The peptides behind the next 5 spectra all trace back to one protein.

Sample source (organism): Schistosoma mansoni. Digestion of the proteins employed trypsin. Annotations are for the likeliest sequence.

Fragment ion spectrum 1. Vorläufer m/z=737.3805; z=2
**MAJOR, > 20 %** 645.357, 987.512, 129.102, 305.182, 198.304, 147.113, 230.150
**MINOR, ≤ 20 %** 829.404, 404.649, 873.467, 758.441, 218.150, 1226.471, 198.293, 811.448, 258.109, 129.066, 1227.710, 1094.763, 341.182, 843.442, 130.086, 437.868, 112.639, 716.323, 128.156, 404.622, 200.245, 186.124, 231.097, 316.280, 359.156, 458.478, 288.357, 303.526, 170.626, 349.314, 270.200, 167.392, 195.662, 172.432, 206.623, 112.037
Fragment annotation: 129.066 = b(2), 129.102 = y(1)-H2O, 130.086 = y(1)-NH3, 147.113 = y(1), 218.150 = y(2), 230.150 = internal TK, 231.097 = internal ET, 258.109 = b(3), 305.182 = y(3), 341.182 = internal PSGV, 359.156 = b(4), 645.357 = y(7), 716.323 = b(7), 758.441 = y(8), 829.404 = b(8), 873.467 = y(9), 987.512 = y(10)
ID: AGETKNDLPSGVSAK
P(correct): 0.99

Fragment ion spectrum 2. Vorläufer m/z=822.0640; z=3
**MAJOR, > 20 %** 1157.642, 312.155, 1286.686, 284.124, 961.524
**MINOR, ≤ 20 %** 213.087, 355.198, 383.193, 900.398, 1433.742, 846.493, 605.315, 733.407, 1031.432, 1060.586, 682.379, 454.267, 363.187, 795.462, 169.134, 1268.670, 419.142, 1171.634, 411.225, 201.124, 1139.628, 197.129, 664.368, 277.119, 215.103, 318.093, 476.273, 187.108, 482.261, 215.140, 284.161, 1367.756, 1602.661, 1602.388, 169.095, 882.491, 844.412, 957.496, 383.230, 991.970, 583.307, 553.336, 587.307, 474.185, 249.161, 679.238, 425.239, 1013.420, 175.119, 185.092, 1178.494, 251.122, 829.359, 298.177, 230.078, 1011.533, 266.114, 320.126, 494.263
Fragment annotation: 169.095 = b(2), 169.134 = internal PV-CO, 185.092 = internal PD-CO, 187.108 = internal DV-CO, 197.129 = internal PV, 201.124 = internal VT, 213.087 = internal PD, 215.103 = internal DV, 266.114 = b(3)-H2O, 277.119 = internal FE, 284.124 = b(3), 312.155 = internal PDV, 318.093 = internal SDD, 355.198 = a(4), 363.187 = y(3), 383.193 = b(4), 411.225 = internal PDVV, 419.142 = internal TSDD, 425.239 = internal PVDL, 454.267 = a(5), 476.273 = y(4), 482.261 = b(5), 553.336 = internal PVDLK, 583.307 = b(6), 587.307 = y(5)-H2O, 605.315 = y(5), 682.379 = internal PVDLKE, 733.407 = y(6), 846.493 = y(7), 900.398 = b(9), 961.524 = y(8), 991.970 = y(17)²⁺, 1013.420 = b(10)-H2O, 1031.432 = b(10), 1060.586 = y(9), 1139.628 = y(10)-H2O, 1157.642 = y(10), 1178.494 = b(11), 1268.670 = y(11)-H2O, 1286.686 = y(11), 1433.742 = y(12)
ID: APDVVTSDDMFEPVDLKEISEK
P(correct): 0.99

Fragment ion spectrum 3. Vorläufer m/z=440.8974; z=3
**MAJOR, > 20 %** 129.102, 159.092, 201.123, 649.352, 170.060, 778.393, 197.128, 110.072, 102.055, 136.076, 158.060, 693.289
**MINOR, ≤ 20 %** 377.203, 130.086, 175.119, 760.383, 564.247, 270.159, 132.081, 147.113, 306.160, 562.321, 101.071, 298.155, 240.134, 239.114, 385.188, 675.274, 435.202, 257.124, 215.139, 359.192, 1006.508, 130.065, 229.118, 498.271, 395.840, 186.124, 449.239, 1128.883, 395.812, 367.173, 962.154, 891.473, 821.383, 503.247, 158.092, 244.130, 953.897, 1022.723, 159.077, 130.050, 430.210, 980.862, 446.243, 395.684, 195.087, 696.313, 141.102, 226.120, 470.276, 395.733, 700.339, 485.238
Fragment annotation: 102.055 = imm E, 129.102 = y(1)-H2O, 130.086 = y(1)-NH3, 147.113 = y(1), 158.092 = b(2)²⁺, 159.092 = imm W, 298.155 = b(2)-NH3, 359.192 = y(3)-H2O, 377.203 = y(3), 430.210 = b(3), 446.243 = y(8)²⁺, 562.321 = y(5), 649.352 = y(6), 760.383 = y(7)-H2O, 778.393 = y(7), 891.473 = y(8), 1006.508 = y(9)
ID: WKDIESGKTEK
P(correct): 0.99

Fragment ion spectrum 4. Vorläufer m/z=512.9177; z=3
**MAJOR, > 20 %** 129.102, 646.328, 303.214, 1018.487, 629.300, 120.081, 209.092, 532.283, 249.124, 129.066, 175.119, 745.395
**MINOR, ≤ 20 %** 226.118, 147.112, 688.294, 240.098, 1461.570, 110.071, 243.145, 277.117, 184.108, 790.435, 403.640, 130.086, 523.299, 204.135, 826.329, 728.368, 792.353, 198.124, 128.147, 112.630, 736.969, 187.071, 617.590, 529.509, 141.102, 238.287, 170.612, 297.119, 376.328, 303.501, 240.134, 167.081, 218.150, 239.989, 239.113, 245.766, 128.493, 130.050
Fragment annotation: 120.081 = imm F, 175.119 = y(1), 187.071 = internal GE, 226.118 = b(2)-NH3, 243.145 = b(2), 249.124 = internal FE-CO, 277.117 = internal FE, 303.214 = y(2), 532.283 = y(4), 629.300 = y(5)-NH3, 646.328 = y(5), 728.368 = y(6)-NH3, 745.395 = y(6), 792.353 = b(7), 1018.487 = y(9)
ID: NKFESGEVNNDKR
P(correct): 0.98

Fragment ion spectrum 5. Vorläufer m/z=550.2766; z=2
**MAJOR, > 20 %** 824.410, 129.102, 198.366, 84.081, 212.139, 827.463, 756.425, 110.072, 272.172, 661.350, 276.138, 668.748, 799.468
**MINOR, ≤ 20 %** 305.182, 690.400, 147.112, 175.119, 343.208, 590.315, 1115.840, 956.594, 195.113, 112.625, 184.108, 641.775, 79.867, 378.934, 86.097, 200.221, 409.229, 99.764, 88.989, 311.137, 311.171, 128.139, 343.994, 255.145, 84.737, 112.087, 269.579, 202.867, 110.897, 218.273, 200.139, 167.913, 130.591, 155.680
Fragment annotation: 84.081 = imm K-NH3, 129.102 = y(1)-H2O, 147.112 = y(1), 200.139 = y(2)-H2O, 212.139 = b(2)-CH4SO, 276.138 = b(2), 305.182 = y(3), 590.315 = y(6), 661.350 = y(7), 824.410 = y(8)
ID: M[Oxidation]KYAGVESAK
P(correct): 0.99
Likely co-fragmented peptide: VSRPLHHPR/2 at m/z 549.82, with 175.119 = y(1), 272.172 = y(2), 343.208 = b(3), 409.229 = y(3), 690.400 = b(6), 756.425 = y(6), 827.463 = b(7)

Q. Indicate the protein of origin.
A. LIM zinc-binding domain-containing protein (A0A3Q0KKZ5).

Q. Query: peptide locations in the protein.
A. NKFESGEVNNDKR (68-80), MKYAGVESAK (90-99), APDVVTSDDMFEPVDLKEISEK (144-165), WKDIESGKTEK (213-223), AGETKNDLPSGVSAK (255-269).

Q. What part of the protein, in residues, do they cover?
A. Of the 445 residues in the protein, the peptides cover 71, or 16%.